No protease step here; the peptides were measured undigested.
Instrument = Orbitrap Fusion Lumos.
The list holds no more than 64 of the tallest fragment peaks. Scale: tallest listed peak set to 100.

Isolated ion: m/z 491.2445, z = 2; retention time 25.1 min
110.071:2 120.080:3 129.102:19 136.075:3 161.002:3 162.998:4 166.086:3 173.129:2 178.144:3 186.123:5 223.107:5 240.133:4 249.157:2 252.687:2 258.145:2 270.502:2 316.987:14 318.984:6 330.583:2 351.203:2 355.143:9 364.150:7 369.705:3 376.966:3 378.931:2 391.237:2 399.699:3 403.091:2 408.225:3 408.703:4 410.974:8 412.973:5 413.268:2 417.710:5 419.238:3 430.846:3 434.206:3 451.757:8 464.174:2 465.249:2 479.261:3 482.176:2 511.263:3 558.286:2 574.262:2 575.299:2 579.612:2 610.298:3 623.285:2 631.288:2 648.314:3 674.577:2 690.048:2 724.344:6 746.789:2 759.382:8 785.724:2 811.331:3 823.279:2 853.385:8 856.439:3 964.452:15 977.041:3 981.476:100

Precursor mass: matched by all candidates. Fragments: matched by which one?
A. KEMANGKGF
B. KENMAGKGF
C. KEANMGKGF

It is B, KENMAGKGF. Count of matched b and y ions: 11 for A, 14 for B and 11 for C.

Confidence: 99%
Interpreted peaks: 120.080 imm(F); 166.086 y1; 223.107 y2; 240.133 y5++; 258.145 b2; 351.203 y3; 399.699 b8-H2O++; 408.225 y4; 408.703 b8++; 479.261 y5; 574.262 b5; 610.298 y6; 631.288 b6; 724.344 y7; 759.382 b7; 853.385 y8; 981.476 prec